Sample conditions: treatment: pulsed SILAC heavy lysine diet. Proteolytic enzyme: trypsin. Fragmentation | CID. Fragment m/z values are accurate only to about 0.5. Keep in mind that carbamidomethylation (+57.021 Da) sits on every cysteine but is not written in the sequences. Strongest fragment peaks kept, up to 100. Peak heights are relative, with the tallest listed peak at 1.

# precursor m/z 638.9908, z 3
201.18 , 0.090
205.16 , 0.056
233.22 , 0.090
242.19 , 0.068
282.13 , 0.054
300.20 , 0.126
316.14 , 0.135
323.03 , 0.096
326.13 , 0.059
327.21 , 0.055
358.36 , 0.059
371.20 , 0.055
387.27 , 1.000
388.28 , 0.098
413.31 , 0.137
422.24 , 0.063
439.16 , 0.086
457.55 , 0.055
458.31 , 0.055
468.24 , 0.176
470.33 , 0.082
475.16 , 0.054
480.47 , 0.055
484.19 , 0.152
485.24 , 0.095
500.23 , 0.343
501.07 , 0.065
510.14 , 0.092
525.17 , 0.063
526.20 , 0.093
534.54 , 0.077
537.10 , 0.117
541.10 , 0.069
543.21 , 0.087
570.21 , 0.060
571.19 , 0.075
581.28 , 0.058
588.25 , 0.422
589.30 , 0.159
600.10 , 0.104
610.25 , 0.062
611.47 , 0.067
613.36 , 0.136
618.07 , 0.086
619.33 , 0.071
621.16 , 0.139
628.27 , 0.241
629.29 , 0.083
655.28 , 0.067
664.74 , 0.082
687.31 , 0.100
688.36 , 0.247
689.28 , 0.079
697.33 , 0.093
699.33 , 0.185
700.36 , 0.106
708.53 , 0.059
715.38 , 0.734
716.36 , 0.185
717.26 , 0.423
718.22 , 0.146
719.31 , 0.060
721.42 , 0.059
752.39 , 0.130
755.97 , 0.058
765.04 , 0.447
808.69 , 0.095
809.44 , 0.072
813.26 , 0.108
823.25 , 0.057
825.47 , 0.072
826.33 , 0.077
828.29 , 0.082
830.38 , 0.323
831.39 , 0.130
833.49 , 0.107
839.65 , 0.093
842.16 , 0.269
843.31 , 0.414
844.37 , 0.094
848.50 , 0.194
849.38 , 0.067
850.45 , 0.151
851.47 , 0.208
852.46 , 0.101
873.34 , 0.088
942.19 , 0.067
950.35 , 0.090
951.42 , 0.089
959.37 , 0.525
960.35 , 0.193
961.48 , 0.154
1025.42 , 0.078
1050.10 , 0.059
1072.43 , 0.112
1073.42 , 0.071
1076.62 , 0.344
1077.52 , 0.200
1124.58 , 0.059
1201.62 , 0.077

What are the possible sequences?
1. TMQNLEIELQSQLSM[+15.9949]K[+6.0201] 99%

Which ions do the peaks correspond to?
300.20: y2; 387.27: y3; 500.23: y4; 628.27: y5; 715.38: y6; 843.31: y7; 422.24: y7^2; 543.21: y9^2; 600.10: y10^2; 842.16: y14^2; 475.16: b4; 588.25: b5; 717.26: b6; 830.38: b7; 959.37: b8; 1072.43: b9; 708.53: b12^2; 765.04: b13^2; 808.69: b14^2; 282.13: y2-H2O; 610.25: y5-H2O; 697.33: y6-H2O; 825.47: y7-H2O; 826.33: y7-NH3; 570.21: b5-H2O; 571.19: b5-NH3; 755.97: b13-H2O^2; 699.33: b12-H2O^2 or b6-H2O; 388.28: y3+i; 501.07: y4+i; 589.30: b5+i; 629.29: y5+i; 716.36: y6+i; 718.22: b6+i; 831.39: b7+i; 844.37: y7+i; 960.35: b8+i; 1073.42: b9+i